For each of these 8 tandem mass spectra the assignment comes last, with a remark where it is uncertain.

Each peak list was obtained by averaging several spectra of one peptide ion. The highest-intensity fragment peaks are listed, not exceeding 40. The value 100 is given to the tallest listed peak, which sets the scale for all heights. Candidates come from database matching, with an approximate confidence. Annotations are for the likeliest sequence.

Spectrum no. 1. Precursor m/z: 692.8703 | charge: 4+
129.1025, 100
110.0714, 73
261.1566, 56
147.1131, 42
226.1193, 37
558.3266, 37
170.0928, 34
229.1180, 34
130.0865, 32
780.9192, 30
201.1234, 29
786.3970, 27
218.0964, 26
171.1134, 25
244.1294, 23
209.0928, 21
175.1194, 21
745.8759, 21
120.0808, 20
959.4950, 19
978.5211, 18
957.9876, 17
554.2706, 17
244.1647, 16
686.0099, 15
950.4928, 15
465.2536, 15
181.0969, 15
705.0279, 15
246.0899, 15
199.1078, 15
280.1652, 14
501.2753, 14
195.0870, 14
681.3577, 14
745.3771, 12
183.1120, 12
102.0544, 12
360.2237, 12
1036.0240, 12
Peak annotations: y1 147.1131, y2 261.1566, y3 360.2237, y5 558.3266, b2 229.1180, y1-H2O 129.1025, y1-NH3 130.0865, y2-NH3 244.1294, a2 201.1234, immonium E 102.0544, immonium H 110.0714
Best hit: IDTEGALLGNIILQVLESHGVPTVNK and a potassium ion in place of a proton (+37.956 Da), position not fixed by the fragments - 0.60

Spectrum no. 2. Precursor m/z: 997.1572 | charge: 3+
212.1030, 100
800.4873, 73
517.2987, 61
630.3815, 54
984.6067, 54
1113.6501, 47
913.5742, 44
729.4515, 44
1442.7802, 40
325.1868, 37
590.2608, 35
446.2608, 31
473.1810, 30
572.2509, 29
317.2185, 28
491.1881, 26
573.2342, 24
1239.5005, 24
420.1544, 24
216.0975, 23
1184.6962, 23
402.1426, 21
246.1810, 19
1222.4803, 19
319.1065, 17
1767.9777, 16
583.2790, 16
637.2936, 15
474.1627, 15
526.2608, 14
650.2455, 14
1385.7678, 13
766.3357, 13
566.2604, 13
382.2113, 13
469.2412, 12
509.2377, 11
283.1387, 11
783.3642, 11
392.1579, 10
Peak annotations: y2 246.1810, y3 317.2185, y4 446.2608, y5 517.2987, y6 630.3815, y7 729.4515, y8 800.4873, y9 913.5742, y10 984.6067, y11 1113.6501, y12 1184.6962, y14 1385.7678, y15 1442.7802, int. PN 212.1030, int. NT 216.0975, int. APN 283.1387, int. PNL 325.1868, int. PNLG 382.2113, int. PNLGS 469.2412, int. PNLGSN 583.2790
Best hit: GMNTAVGDEGGYAPNLGSNAEALAVIAEAVK - 0.50; alternatively M[Carbamidomethyl]NTAVGDEGGYAPNLGSNAEALAVIAEAVK - 0.30
The evidence is split between these peptides.

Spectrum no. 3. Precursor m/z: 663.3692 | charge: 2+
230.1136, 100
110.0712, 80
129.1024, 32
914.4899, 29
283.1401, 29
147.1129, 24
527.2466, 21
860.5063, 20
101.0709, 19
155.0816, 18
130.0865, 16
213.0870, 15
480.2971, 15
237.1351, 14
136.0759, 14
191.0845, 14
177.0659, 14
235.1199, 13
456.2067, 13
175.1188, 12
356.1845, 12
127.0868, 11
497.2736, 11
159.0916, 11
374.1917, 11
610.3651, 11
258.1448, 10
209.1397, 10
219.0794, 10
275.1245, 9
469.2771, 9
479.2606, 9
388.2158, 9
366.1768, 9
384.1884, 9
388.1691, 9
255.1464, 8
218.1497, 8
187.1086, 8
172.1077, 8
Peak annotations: y1 147.1129, y8 914.4899, b5 610.3651, y1-H2O 129.1024, y1-NH3 130.0865, y2-NH3 258.1448, immonium Q 101.0709
Best hit: [Succinyl]-VLVPTQEAIQK - 0.90
Matched intensity: 20%

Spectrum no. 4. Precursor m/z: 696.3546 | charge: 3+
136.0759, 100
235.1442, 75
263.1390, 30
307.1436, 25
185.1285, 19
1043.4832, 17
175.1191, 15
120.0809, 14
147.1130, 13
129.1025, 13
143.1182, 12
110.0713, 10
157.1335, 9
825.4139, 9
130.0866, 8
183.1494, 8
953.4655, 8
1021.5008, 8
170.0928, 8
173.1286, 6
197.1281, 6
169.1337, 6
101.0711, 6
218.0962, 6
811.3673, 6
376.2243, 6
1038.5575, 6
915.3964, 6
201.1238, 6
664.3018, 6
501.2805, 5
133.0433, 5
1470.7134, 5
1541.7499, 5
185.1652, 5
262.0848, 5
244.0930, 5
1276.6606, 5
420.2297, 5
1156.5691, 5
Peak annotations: y1 147.1130, y2 307.1436, y3 420.2297, y5 664.3018, y6 811.3673, y8 1021.5008, y12 1470.7134, y13 1541.7499, b2 263.1390, b3 376.2243, b8 825.4139, b9 953.4655, y1-H2O 129.1025, y1-NH3 130.0866, a2 235.1442, int. LA-CO 157.1335, int. LA 185.1285, immonium Q 101.0711, immonium F 120.0809, immonium C(cam) 133.0433, immonium Y 136.0759
Best hit: YVLAVAADQLPLFDELC[Carbamidomethyl]K and a sodium ion in place of a proton (+21.982 Da), position not fixed by the fragments - 0.99

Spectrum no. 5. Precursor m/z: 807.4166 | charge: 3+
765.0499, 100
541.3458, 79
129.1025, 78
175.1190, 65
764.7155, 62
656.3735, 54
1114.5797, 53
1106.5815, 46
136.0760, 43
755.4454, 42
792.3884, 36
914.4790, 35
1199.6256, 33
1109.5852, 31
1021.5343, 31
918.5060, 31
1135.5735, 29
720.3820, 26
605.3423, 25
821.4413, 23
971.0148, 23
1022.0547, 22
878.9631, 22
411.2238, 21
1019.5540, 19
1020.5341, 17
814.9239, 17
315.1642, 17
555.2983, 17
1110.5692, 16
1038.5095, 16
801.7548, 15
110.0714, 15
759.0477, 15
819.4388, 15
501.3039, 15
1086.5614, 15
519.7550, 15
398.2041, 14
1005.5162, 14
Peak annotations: y1 175.1190, y5 605.3423, y21+++ 764.7155, b3 315.1642, y5-CH4SO 541.3458, y20-NH3++ 1109.5852, b4-H2O 398.2041, b21-H2O++ 1114.5797, prec-NH3+++ 801.7548, immonium Y 136.0760, y21+++ isotope 765.0499
Best hit: KGETLADTISVISTYVDAIVM[Oxidation]R + a sodium ion in place of a proton (+21.982 Da) (site open) - 0.60

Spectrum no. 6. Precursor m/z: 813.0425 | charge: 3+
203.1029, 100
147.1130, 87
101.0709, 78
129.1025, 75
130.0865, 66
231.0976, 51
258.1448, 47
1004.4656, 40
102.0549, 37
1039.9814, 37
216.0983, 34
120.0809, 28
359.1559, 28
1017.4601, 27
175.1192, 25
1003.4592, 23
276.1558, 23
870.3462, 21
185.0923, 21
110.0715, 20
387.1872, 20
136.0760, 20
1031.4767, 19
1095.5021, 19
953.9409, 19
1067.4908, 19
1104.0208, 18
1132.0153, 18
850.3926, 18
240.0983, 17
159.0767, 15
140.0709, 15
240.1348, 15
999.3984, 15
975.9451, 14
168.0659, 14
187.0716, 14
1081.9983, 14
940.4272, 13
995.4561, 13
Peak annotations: y1 147.1130, y2 276.1558, y7 850.3926, y16++ 953.9409, y17++ 1004.4656, y18++ 1039.9814, y19++ 1104.0208, b2 231.0976, b3 359.1559, b8 870.3462, b9 999.3984, b18++ 1017.4601, y1-H2O 129.1025, y1-NH3 130.0865, y2-H2O 258.1448, y3-NH3 387.1872, y17-H2O++ 995.4561, y18-NH3++ 1031.4767, y19-NH3++ 1095.5021, a2 203.1029, int. GE-CO 159.0767, int. GE 187.0716, immonium Q 101.0709, immonium E 102.0549, immonium F 120.0809, immonium Y 136.0760
Best hit: TEQATTTDELAFTRPYGEQEK and a sodium ion in place of a proton (+21.982 Da), position not fixed by the fragments - 0.99

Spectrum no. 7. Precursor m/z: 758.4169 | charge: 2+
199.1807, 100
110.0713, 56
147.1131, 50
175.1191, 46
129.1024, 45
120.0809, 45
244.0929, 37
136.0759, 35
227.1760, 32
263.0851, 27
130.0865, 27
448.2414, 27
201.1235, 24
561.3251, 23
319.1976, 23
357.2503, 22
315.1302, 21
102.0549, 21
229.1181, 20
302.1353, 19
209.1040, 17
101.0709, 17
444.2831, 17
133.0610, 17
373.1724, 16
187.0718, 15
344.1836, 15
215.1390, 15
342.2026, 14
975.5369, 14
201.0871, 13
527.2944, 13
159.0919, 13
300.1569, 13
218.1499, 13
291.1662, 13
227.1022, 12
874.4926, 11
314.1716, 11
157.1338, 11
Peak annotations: y1 147.1131, y2 218.1499, y3 319.1976, y4 448.2414, y8 874.4926, y9 975.5369, b2 227.1760, b3 342.2026, y1-H2O 129.1024, y1-NH3 130.0865, y2-NH3 201.1235, a2 199.1807, int. ETA 302.1353, int. DQA 315.1302, immonium Q 101.0709, immonium E 102.0549
Best hit: LIDQATAE[Methyl]IVETAK - 0.55; alternatively LIDQATAEIVE[Methyl]TAK - 0.45
The peaks do not settle the modification site.

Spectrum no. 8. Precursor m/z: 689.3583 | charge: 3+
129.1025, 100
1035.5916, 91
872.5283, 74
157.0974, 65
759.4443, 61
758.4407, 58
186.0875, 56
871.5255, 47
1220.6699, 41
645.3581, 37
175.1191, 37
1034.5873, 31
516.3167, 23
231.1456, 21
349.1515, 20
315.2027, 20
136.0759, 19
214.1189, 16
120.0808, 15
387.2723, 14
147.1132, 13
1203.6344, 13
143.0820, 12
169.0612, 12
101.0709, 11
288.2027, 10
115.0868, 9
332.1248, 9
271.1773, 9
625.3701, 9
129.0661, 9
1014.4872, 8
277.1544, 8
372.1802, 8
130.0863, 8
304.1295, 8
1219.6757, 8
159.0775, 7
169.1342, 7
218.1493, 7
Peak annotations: y1 147.1132, y2 218.1493, y3 315.2027, y7 625.3701, b2 159.0775, y1-H2O 129.1025, y1-NH3 130.0863, immonium F 120.0808
Best hit: TGSLIMIFEVEGAAPAAAPAK with a sodium ion in place of a proton (+21.982 Da); the site is not settled - 0.90

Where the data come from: The sample is from Escherichia coli. The fragments were produced by HCD.